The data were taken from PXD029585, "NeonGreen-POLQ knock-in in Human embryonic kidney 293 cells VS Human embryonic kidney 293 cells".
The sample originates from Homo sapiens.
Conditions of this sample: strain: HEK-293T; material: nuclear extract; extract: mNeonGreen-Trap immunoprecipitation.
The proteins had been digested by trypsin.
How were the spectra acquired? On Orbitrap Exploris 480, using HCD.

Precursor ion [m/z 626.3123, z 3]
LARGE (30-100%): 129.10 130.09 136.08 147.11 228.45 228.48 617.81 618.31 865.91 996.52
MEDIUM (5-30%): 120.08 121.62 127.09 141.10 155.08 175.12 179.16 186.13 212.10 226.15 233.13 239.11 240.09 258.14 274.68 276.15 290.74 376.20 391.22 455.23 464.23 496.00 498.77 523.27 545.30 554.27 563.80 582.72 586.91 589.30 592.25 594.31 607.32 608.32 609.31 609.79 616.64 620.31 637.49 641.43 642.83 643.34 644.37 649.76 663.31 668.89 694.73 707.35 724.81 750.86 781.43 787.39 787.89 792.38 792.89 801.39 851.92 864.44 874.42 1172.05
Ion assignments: y1+ at 147.11, y2+ at 276.15, y4+ at 464.23, b9++ at 563.80, b11++ at 642.83, b12++ at 707.35, b13++ at 750.86, b14++ at 801.39, b15++ at 865.91, y1-H2O+ at 129.10, y1-NH3+ at 130.09, y2-H2O+ at 258.14, y11-H2O++ at 609.79, b14-H2O++ at 792.38, b14-NH3++ at 792.89, p-H2O+++ at 620.31, b11++ isotope at 643.34
First choice: LERELREAEASESTEK 0.90
PTMs: none; Explained intensity: 32%; Backbone bonds with an ion: 6 of 15; Source protein: Nucleolar complex protein 3 homolog (NOC3L, Q8WTT2); Protein positions: 471-486; Order taken from the database: L1-E9, A10-S11